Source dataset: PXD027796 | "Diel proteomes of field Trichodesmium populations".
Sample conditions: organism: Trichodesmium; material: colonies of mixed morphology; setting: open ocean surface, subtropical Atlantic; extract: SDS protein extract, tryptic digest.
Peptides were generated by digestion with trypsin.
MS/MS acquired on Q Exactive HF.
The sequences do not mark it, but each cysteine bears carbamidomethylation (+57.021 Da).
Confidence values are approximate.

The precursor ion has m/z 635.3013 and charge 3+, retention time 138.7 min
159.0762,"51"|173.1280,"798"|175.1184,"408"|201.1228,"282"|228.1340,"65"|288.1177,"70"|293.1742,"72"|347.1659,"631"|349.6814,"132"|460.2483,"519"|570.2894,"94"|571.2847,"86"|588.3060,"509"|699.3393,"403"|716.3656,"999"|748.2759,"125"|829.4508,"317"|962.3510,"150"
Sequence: TVTGEDDEDLIQQIGDR (very high)
Modified residues: none; Formula: C77H126N22O34; Backbone bonds with an ion: 8 of 16; Neutral mass: 1902.882 Da
Explained peaks: y1 at 175.1184 | y3 at 347.1659 | y4 at 460.2483 | y5 at 588.3060 | y6 at 716.3656 | y7 at 829.4508 | b2 at 201.1228 | b9 at 962.3510 | y5-NH3 at 571.2847 | y6-NH3 at 699.3393 | y6-H2O^2 at 349.6814 | a2 at 173.1280 | internal-TG at 159.0762 | internal-TGE at 288.1177